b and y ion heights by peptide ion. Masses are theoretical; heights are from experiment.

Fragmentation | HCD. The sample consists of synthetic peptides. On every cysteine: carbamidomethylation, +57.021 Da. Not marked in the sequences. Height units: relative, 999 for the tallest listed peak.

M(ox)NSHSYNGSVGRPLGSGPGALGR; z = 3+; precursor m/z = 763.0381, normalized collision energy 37
1. 901.469  999 y19^2
2. 857.953  536 y18^2
3. 981.548  361 y11
4. 776.421  270 y17^2
5. 969.998  244 y20^2
6. 719.400  191 y16^2
7. 1013.514  167 y21^2
8. 175.119  113 y1
9. 262.086  107 b2
10. 771.411  95 y9
11. 349.118  85 b3
12. 597.839  74 y13^2
13. 714.389  61 y8
14. 690.889  55 y15^2
15. 627.357  46 y7
16. 1070.536  41 y22^2
17. 570.336  40 y6
18. 486.177  40 b4
19. 232.140  25 y2
20. 884.495  23 y10
21. 491.277  22 y11^2
22. 345.224  18 y3
23. 573.209  16 b5
24. 569.328  16 y12^2
25. 936.426  14 b19^2

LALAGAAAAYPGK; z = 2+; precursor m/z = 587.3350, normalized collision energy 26
1. 805.420  999 y9
2. 185.128  849 b2
3. 301.187  790 y3
4. 876.457  665 y10
5. 298.213  653 b3
6. 677.362  413 y7
7. 495.274  356 y11^2
8. 606.325  312 y6
9. 369.250  269 b4
10. 989.541  258 y11
11. 464.250  232 y4
12. 748.399  197 y8
13. 535.287  182 y5
14. 497.308  116 b6
15. 147.113  87 y1
16. 710.420  80 b9
17. 568.345  78 b7
18. 1060.579  75 y12
19. 426.271  75 b5
20. 639.382  62 b8
21. 204.134  57 y2
22. 873.483  55 b10
23. 530.793  32 y12^2
24. 438.732  29 y10^2
25. 403.214  14 y9^2

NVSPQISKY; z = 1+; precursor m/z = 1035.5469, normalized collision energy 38
1. 214.119  999 b2
2. 301.151  466 b3
3. 735.404  461 y6
4. 397.208  370 y3
5. 310.176  368 y2
6. 510.292  295 y4
7. 526.262  181 b5
8. 822.436  89 y7
9. 639.346  70 b6
10. 638.351  51 y5

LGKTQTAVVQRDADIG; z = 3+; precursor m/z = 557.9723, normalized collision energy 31
1. 742.397  999 b14^2
2. 873.442  114 y8
3. 700.399  110 b7
4. 799.467  97 b8
5. 774.374  93 y7
6. 189.123  79 y2
7. 299.208  56 b3
8. 972.511  54 y9
9. 629.362  54 b6
10. 350.703  48 b7^2
11. 687.355  46 y13^2
12. 171.113  41 b2
13. 649.365  39 b12^2
14. 646.315  29 y6
15. 528.314  25 b5
16. 400.237  24 b8^2
17. 684.883  22 b13^2

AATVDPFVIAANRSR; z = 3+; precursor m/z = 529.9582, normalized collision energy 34
1. 565.825  999 y10^2
2. 623.339  343 y11^2
3. 723.397  178 y13^2
4. 672.873  141 y12^2
5. 143.081  59 b2
6. 244.129  42 b3
7. 517.299  36 y9^2
8. 443.764  28 y8^2
9. 175.119  25 y1
10. 758.915  24 y14^2
11. 394.230  22 y7^2
12. 787.453  19 y7
13. 674.369  19 y6
14. 603.332  9 y5
15. 886.522  8 y8
16. 262.151  8 y2
17. 337.688  4 y6^2
18. 1130.643  4 y10
19. 343.198  2 b4
20. 1033.590  2 y9
21. 458.225  2 b5

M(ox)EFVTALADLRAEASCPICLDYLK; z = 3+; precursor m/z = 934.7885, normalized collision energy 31
1. 424.154  999 b3
2. 277.085  794 b2
3. 1140.572  307 y20^2
4. 904.955  271 y15^2
5. 423.260  263 y3
6. 147.113  231 y1
7. 1190.106  192 y21^2
8. 260.197  189 y2
9. 538.287  162 y4
10. 811.398  144 b15^2
11. 811.402  144 y6
12. 1021.539  136 y8
13. 997.987  135 y17^2
14. 1263.640  123 b11
15. 1090.048  112 y19^2
16. 1054.529  88 y18^2
17. 651.371  82 y5
18. 523.222  76 b4
19. 1339.638  49 y11
20. 695.307  43 b6
21. 962.469  35 y16^2
22. 924.486  34 y7
23. 511.273  33 y8^2
24. 1268.601  31 y10
25. 1334.677  26 b12
26. 848.413  25 y14^2
27. 808.391  21 b7